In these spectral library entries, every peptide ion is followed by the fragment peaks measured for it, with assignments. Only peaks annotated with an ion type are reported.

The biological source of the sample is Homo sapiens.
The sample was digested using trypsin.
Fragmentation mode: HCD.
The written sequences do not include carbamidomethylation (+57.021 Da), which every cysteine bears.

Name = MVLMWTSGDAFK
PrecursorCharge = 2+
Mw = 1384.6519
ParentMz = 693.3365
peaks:
m/z 104.054: 13 [imm M]
m/z 120.081: 17 [imm F]
m/z 129.103: 18 [y1-H2O]
m/z 130.087: 14 [y1-NH3]
m/z 147.113: 33 [y1]
m/z 159.092: 10 [imm W]
m/z 185.165: 23 [int. VL-CO]
m/z 203.122: 100 [a2]
m/z 213.160: 11 [int. VL]
m/z 217.138: 13 [int. LM-CO]
m/z 231.117: 83 [b2]
m/z 245.132: 7 [int. LM]
m/z 294.183: 11 [y2]
m/z 344.201: 48 [b3]
m/z 365.220: 10 [y3]
m/z 537.265: 7 [y5]
m/z 624.302: 17 [y6]
m/z 725.349: 39 [y7]
m/z 893.421: 6 [y8-H2O]
m/z 911.428: 49 [y8]
m/z 1042.469: 28 [y9]
m/z 1155.558: 22 [y10]
Match confidence: high

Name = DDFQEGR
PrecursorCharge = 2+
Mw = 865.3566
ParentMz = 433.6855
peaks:
m/z 120.082: 100 [imm F]
m/z 158.094: 5 [y1-NH3]
m/z 175.120: 9 [y1]
m/z 203.067: 29 [a2]
m/z 215.115: 5 [y2-NH3]
m/z 231.063: 27 [b2]
m/z 232.142: 40 [y2]
m/z 276.137: 8 [int. FQ]
m/z 318.661: 5 [y5²⁺]
m/z 343.174: 8 [y3-H2O]
m/z 361.185: 65 [y3]
m/z 378.134: 3 [b3]
m/z 471.234: 13 [y4-H2O]
m/z 472.218: 33 [y4-NH3]
m/z 489.245: 78 [y4]
m/z 619.289: 3 [y5-NH3]
m/z 636.314: 62 [y5]
m/z 751.345: 3 [y6]
Match confidence: high

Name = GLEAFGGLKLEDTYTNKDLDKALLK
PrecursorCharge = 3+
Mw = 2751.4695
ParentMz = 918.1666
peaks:
m/z 120.081: 17 [imm F]
m/z 129.102: 81 [y1-H2O]
m/z 130.086: 21 [y1-NH3]
m/z 136.076: 27 [imm Y]
m/z 143.118: 100 [a2]
m/z 147.113: 40 [y1]
m/z 171.113: 71 [b2]
m/z 201.088: 14 [int. EA]
m/z 228.135: 14 [int. GGL]
m/z 237.123: 19 [int. TY-CO]
m/z 242.187: 16 [y2-H2O]
m/z 244.130: 18 [int. KD]
m/z 260.197: 40 [y2]
m/z 262.119: 11 [int. FGG]
m/z 265.119: 18 [int. TY]
m/z 300.156: 72 [b3]
m/z 343.198: 48 [a4]
m/z 371.193: 43 [b4]
m/z 373.281: 14 [y3]
m/z 444.319: 20 [y4]
m/z 471.256: 13 [int. NKDL]
m/z 572.414: 32 [y5]
m/z 800.524: 21 [y7]
m/z 915.553: 28 [y8]
m/z 1043.646: 13 [y9]
m/z 1230.642: 16 [b12]
m/z 1258.738: 12 [y11]
m/z 1331.681: 11 [b13]
Match confidence: high

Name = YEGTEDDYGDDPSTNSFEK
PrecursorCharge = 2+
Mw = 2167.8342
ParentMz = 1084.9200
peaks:
m/z 129.101: 3 [y1-H2O]
m/z 136.075: 26 [imm Y]
m/z 147.112: 3 [y1]
m/z 265.118: 26 [a2]
m/z 276.153: 7 [y2]
m/z 293.112: 17 [b2]
m/z 423.227: 7 [y3]
m/z 624.296: 7 [y5]
m/z 725.346: 7 [y6]
m/z 792.271: 9 [b7-H2O]
m/z 909.430: 100 [y8]
m/z 1024.456: 19 [y9]
m/z 1196.493: 34 [y11]
m/z 1359.571: 21 [y12]
Match confidence: high

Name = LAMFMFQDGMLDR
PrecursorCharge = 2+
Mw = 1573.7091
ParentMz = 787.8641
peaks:
m/z 120.081: 52 [imm F]
m/z 157.134: 21 [a2]
m/z 175.119: 41 [y1]
m/z 185.128: 47 [b2]
m/z 251.121: 42 [int. MF-CO]
m/z 279.116: 32 [int. MF]
m/z 316.169: 30 [b3]
m/z 350.153: 13 [int. AMF]
m/z 591.291: 51 [y5]
m/z 706.316: 28 [y6]
m/z 817.354: 14 [y7-NH3]
m/z 834.373: 47 [y7]
m/z 981.445: 100 [y8]
m/z 1112.484: 78 [y9]
m/z 1259.553: 44 [y10]
m/z 1390.596: 13 [y11]
Match confidence: high